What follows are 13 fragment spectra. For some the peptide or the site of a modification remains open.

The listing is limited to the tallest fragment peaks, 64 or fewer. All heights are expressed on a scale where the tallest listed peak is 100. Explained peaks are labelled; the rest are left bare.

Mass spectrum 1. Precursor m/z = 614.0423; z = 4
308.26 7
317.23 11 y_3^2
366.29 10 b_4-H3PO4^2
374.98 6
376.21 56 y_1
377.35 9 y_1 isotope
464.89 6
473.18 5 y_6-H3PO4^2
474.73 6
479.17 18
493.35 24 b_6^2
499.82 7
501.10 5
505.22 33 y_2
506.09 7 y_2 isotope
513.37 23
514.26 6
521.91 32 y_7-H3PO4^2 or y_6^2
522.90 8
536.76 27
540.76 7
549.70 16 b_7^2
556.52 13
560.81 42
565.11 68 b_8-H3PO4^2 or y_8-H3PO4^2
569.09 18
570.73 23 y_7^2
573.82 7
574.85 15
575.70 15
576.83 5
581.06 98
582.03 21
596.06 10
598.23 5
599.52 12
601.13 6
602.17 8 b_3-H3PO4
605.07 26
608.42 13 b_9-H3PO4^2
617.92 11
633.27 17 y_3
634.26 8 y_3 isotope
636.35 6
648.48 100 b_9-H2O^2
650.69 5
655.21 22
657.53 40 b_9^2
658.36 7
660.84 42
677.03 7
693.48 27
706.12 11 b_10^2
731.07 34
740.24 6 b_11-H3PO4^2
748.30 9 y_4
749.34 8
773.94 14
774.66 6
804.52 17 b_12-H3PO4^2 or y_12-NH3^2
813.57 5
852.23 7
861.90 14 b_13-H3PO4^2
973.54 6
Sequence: (+229.16)-RFS(+79.97)EGVLQSPS(+79.97)QDQEK(+229.16) (confidence 50%); (+229.16)-RFSEGVLQS(+79.97)PS(+79.97)QDQEK(+229.16) (confidence 35%); (+229.16)-RFS(+79.97)EGVLQS(+79.97)PSQDQEK(+229.16) (confidence 10%)
Protein match: 182 kDa tankyrase-1-binding protein (TNKS1BP1, Q9C0C2)
Residues: 427-442

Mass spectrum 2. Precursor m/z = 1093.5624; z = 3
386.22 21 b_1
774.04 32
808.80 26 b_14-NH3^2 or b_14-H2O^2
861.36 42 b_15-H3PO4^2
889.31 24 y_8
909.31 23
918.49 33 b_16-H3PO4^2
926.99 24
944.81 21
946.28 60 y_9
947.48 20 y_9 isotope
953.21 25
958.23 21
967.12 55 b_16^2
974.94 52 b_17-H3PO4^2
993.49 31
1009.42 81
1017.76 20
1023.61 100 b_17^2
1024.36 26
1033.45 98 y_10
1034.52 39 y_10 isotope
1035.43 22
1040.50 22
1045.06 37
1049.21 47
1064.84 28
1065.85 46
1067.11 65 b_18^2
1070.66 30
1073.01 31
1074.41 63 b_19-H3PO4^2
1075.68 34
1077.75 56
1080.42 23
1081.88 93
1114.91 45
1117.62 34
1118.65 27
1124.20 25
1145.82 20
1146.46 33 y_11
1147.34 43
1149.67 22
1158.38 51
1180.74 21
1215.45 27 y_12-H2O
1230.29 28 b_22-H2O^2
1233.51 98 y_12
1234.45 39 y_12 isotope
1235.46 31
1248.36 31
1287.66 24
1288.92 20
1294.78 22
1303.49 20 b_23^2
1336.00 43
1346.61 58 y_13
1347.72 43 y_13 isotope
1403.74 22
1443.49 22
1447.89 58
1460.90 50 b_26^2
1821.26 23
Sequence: (+229.16)-RPSLQGNTLGGGVS(+79.97)WLLSLSGSQEADALR (confidence 70%); (+229.16)-RPSLQGNT(+79.97)LGGGVSWLLSLSGSQEADALR (confidence 10%); (+229.16)-RPS(+79.97)LQGNTLGGGVSWLLSLSGSQEADALR (confidence 5%)
Protein match: 60 kDa lysophospholipase (ASPG, Q86U10)
Residues: 369-397

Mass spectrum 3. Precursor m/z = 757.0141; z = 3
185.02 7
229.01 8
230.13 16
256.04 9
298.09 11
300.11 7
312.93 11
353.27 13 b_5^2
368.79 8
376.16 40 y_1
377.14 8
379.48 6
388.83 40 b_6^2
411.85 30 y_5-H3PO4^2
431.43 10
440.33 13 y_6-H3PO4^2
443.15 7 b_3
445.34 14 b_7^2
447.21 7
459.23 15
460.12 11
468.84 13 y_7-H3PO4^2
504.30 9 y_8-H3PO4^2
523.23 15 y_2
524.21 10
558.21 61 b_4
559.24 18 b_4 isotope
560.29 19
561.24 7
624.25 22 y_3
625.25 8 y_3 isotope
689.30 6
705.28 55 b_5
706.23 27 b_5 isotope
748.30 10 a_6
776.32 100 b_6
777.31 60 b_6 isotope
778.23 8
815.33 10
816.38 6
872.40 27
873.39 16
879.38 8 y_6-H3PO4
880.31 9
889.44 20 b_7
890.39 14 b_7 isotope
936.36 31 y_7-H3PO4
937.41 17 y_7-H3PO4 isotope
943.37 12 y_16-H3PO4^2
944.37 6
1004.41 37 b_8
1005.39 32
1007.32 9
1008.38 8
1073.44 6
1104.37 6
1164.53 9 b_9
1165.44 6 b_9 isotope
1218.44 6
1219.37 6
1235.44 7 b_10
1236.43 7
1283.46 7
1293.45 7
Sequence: (+229.16)-GGVDFALDC(+57.02)AGGS(+79.97)ETM(+15.99)K(+229.16) (confidence 95%)
PTMs: a TMT 6/10/11-plex tag on the N-terminus, carbamidomethylation on C9, phosphorylation on S13, oxidation on M16 and a TMT 6/10/11-plex tag on K17
Molecular formula: C86[13C]8H152N21[15N]2O35PS2
Precursor error: -0.2 ppm
Explained intensity: 67%
Bond coverage: 11 of 16
Protein match: All-trans-retinol dehydrogenase [NAD(+)] ADH4 (ADH4, P08319)
Residues: 266-282
Order taken from the database: G1-V3, G11-E14

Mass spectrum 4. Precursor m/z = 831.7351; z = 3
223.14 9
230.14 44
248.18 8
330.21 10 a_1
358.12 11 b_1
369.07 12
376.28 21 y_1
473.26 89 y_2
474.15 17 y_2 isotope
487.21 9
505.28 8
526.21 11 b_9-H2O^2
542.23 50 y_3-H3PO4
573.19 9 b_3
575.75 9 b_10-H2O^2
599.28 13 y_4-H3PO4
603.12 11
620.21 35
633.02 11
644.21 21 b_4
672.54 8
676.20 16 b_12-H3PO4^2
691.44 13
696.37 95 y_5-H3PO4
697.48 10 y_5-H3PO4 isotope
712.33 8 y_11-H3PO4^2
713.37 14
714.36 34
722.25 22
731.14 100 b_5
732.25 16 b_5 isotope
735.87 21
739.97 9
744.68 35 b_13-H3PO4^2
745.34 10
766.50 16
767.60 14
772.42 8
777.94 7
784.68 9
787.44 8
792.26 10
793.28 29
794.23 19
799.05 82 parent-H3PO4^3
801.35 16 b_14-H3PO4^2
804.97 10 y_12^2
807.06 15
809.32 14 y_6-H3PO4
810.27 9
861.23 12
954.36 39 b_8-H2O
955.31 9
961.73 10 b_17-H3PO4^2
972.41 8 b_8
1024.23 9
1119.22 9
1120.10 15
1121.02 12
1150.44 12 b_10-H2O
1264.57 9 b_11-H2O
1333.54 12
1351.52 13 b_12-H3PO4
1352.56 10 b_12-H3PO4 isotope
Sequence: (+229.16)-QNTASPGSPVNS(+79.97)HLPGS(+79.97)PK(+229.16) (confidence 70%); (+229.16)-QNTASPGS(+79.97)PVNSHLPGS(+79.97)PK(+229.16) (confidence 25%)
Protein match: PH and SEC7 domain-containing protein 4 (PSD4, Q8NDX1)
Residues: 127-145

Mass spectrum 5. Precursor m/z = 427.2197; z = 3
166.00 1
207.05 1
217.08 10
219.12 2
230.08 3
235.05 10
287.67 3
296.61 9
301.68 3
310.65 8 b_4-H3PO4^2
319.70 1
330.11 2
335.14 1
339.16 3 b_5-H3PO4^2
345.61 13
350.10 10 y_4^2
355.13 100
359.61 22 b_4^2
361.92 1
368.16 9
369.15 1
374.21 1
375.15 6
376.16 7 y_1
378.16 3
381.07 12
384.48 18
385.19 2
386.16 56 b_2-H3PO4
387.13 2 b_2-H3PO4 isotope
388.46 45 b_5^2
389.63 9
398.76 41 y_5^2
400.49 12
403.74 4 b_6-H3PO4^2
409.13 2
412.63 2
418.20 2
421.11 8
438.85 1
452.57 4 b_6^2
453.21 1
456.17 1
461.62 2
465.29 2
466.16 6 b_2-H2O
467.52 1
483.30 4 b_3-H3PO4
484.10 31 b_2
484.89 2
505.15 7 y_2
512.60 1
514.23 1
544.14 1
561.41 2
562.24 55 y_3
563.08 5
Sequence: (+229.16)-SS(+79.97)PHGEK(+229.16) (confidence 60%); (+229.16)-S(+79.97)SPHGEK(+229.16) (confidence 40%)
Protein match: Membrane-associated guanylate kinase, WW and PDZ domain-containing protein 1 (MAGI1, Q96QZ7)
Residues: 1282-1288

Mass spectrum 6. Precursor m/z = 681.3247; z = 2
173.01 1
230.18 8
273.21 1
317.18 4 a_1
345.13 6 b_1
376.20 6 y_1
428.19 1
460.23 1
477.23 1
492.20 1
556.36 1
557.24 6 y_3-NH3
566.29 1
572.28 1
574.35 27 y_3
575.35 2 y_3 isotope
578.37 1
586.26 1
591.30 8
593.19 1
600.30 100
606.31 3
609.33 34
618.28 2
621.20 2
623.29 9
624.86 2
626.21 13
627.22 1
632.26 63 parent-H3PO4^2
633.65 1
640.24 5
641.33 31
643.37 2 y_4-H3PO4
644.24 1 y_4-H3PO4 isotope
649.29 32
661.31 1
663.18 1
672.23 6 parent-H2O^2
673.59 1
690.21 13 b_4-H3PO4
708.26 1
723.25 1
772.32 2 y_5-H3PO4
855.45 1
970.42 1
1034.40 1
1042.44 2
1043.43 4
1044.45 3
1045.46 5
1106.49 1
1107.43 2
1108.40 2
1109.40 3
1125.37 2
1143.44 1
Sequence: (+229.16)-DM(+15.99)ES(+79.97)PTK(+229.16) (confidence 98%)
PTMs: a TMT 6/10/11-plex tag on the N-terminus, oxidation on M2, phosphorylation on S4 and a TMT 6/10/11-plex tag on K7
Molecular formula: C48[13C]8H95N10[15N]2O22PS
Precursor error: -0.2 ppm
Explained intensity: 32%
Bond coverage: 3 of 6
Protein match: Microtubule-associated protein 4 (MAP4, P27816)
Residues: 277-283
Order taken from the database: M2-S4, P5-T6

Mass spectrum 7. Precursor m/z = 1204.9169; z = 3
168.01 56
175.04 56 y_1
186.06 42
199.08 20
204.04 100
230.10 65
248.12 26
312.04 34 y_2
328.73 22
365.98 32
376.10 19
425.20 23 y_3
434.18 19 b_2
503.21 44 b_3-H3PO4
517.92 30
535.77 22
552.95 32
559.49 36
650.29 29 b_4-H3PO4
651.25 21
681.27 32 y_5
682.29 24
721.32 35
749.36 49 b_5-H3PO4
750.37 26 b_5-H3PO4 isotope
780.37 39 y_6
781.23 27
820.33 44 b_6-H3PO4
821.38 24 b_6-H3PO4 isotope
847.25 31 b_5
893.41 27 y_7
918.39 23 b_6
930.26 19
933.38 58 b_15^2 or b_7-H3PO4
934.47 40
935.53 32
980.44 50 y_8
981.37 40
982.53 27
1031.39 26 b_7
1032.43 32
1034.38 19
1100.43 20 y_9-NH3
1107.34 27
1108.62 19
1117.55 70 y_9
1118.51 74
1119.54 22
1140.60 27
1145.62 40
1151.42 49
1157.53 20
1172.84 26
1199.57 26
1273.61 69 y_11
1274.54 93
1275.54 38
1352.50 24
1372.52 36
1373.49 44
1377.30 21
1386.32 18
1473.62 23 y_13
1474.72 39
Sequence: (+229.16)-GFS(+79.97)FVAITSDDESQAM(+15.99)QTVGVHSIVQQLHR (confidence 99%)
PTMs: a TMT 6/10/11-plex tag on the N-terminus, phosphorylation on S3 and oxidation on M16
Molecular formula: C150[13C]4H244N42[15N]O53PS
Precursor error: +0.2 ppm
Explained intensity: 36%
Bond coverage: 14 of 29
Protein match: Ribosomal protein S6 kinase alpha-3 (RPS6KA3, P51812)
Residues: 384-413
Order taken from the database: G1-F2, S3-V5, T8-Q17, T18-V19, G20-V21

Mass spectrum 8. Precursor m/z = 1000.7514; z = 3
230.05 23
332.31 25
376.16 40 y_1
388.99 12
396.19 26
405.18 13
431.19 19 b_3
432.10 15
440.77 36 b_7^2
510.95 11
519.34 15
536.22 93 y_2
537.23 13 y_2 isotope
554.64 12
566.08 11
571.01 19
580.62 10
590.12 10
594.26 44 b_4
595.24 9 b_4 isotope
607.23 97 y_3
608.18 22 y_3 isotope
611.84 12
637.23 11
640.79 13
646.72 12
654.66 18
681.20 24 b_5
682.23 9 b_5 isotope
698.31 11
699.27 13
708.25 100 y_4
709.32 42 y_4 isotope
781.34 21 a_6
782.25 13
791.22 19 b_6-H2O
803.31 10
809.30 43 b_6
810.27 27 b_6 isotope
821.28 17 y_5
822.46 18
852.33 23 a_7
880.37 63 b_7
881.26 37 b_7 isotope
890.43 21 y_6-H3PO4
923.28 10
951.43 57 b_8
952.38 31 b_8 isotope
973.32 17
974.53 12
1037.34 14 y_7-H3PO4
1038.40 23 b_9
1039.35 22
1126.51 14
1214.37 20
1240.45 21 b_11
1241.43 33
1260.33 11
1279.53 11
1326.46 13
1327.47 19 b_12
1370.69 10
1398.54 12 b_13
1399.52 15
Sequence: (+229.16)-GGSYSQAASSDSAQGS(+79.97)DM(+15.99)S(+79.97)LTAC(+57.02)K(+229.16) (confidence 60%); (+229.16)-GGSYSQAASS(+79.97)DSAQGSDM(+15.99)S(+79.97)LTAC(+57.02)K(+229.16) (confidence 10%); (+229.16)-GGSYSQAAS(+79.97)SDSAQGSDM(+15.99)S(+79.97)LTAC(+57.02)K(+229.16) (confidence 10%); (+229.16)-GGSYSQAASSDS(+79.97)AQGSDM(+15.99)S(+79.97)LTAC(+57.02)K(+229.16) (confidence 5%)

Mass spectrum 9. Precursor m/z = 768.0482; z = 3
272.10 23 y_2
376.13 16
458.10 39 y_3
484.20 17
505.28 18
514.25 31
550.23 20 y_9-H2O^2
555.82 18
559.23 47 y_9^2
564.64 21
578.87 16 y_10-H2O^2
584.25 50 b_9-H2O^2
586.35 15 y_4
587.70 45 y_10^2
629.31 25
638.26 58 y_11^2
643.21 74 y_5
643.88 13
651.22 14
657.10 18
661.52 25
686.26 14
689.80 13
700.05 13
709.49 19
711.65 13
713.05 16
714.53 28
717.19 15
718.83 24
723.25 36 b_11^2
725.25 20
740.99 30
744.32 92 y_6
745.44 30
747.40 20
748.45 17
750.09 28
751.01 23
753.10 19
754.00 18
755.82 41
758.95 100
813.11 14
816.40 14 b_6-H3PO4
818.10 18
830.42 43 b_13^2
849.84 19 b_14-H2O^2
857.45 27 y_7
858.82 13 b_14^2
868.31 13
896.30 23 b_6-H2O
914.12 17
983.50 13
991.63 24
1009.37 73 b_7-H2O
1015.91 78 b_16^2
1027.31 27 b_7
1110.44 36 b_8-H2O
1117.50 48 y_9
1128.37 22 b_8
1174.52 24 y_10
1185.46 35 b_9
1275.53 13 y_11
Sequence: (+229.16)-TSS(+79.97)LDTITGPYLTGQWPR (confidence 50%); (+229.16)-TS(+79.97)SLDTITGPYLTGQWPR (confidence 45%); (+229.16)-T(+79.97)SSLDTITGPYLTGQWPR (confidence 5%)
Protein match: Glucocorticoid-induced transcript 1 protein (GLCCI1, Q86VQ1)
Residues: 170-187

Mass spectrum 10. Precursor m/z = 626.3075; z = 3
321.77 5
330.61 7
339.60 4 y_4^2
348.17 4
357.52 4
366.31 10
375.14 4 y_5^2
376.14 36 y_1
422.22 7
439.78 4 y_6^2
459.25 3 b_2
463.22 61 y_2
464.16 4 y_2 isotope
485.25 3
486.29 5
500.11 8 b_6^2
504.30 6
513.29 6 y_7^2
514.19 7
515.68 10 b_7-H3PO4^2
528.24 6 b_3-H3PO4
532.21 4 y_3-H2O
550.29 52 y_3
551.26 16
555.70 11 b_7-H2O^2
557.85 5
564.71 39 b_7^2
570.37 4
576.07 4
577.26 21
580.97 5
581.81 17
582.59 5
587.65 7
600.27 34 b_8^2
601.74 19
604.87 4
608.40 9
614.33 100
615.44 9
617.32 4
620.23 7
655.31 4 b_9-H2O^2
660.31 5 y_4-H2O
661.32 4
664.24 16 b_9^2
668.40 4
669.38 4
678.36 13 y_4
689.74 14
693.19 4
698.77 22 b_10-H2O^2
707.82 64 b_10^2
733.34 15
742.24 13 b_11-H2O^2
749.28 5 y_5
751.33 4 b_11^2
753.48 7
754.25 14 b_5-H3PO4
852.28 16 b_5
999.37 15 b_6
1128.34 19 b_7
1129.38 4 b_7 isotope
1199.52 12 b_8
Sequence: (+229.16)-TQS(+79.97)PEFEAQSSK(+229.16) (confidence 75%); (+229.16)-T(+79.97)QSPEFEAQSSK(+229.16) (confidence 25%)
Protein match: Zinc finger protein 768 (ZNF768, Q9H5H4)
Residues: 158-169

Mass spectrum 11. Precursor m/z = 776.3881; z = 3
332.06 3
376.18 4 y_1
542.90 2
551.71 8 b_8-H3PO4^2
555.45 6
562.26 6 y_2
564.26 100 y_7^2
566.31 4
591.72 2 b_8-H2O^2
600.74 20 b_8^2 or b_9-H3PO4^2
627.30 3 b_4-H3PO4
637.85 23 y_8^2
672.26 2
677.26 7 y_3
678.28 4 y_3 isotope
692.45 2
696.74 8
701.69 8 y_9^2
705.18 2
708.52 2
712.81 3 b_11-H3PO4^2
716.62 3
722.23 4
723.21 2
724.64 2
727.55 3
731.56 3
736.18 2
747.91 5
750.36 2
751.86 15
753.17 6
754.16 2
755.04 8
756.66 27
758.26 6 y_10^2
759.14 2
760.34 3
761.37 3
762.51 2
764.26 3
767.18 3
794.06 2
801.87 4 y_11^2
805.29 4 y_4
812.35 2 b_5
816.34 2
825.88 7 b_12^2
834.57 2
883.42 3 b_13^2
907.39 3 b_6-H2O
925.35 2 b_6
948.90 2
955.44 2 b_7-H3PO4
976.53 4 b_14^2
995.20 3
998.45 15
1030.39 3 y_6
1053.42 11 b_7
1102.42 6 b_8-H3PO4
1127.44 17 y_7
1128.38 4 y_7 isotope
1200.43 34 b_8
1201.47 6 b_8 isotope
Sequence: (+229.16)-SQS(+79.97)LSLQM(+15.99)PPQQDWK(+229.16) (confidence 55%); (+229.16)-S(+79.97)QSLSLQM(+15.99)PPQQDWK(+229.16) (confidence 35%); (+229.16)-SQSLS(+79.97)LQM(+15.99)PPQQDWK(+229.16) (confidence 5%)
Protein match: AMP deaminase 3 (AMPD3, Q01432)
Residues: 83-97

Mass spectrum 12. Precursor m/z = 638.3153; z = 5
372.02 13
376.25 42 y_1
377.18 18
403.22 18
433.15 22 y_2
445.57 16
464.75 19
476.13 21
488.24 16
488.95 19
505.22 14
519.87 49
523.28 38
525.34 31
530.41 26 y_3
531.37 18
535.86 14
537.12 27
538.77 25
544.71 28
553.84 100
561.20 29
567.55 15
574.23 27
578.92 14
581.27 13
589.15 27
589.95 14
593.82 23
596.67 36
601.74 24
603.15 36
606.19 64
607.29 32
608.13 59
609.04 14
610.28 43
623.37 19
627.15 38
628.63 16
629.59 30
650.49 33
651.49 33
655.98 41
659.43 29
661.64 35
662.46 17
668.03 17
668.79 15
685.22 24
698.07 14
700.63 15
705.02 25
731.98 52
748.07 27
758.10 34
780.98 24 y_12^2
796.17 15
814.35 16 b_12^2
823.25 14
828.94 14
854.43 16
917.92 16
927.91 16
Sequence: (+229.16)-LYTTDQSTFDILQDLEFSSGS(+79.97)PGK(+229.16) (confidence 75%); (+229.16)-LYTTDQSTFDILQDLEFSS(+79.97)GSPGK(+229.16) (confidence 15%); (+229.16)-LYTTDQSTFDILQDLEFS(+79.97)SGSPGK(+229.16) (confidence 5%)
Protein match: Glucocorticoid receptor (NR3C1, P04150)
Residues: 183-206

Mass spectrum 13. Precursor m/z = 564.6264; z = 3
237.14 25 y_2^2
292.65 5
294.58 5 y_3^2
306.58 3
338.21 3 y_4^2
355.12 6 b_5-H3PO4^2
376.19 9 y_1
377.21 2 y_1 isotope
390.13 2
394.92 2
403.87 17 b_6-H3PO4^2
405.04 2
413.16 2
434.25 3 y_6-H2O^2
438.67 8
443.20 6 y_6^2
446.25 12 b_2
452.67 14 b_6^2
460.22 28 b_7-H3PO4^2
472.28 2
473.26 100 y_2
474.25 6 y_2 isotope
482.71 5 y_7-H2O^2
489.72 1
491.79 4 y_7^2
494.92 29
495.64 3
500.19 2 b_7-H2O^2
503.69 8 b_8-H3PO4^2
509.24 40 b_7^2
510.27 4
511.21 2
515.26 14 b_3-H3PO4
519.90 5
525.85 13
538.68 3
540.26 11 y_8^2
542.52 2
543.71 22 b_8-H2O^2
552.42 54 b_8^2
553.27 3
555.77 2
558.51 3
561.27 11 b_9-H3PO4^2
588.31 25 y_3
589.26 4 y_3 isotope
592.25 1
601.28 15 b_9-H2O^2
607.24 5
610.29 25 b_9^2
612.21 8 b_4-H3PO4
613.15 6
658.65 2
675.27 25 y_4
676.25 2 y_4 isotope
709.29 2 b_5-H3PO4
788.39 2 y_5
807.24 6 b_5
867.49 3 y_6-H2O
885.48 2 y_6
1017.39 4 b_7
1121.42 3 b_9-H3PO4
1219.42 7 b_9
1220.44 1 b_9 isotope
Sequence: (+229.16)-SES(+79.97)PPPLSDPK(+229.16) (confidence 95%); (+229.16)-S(+79.97)ESPPPLSDPK(+229.16) (confidence 5%)
PTMs: a TMT 6/10/11-plex tag on the N-terminus, phosphorylation on S3 and a TMT 6/10/11-plex tag on K11
Molecular formula: C66[13C]8H121N14[15N]2O26P
Precursor error: -0.6 ppm
Explained intensity: 83%
Bond coverage: 9 of 10
Protein match: Bromodomain-containing protein 3 (BRD3, Q15059)
Residues: 261-271
Order taken from the database: S1-E2

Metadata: The specimen is from Homo sapiens. The instrument was Orbitrap Fusion. Expect fragment mass errors of up to 0.5 m/z.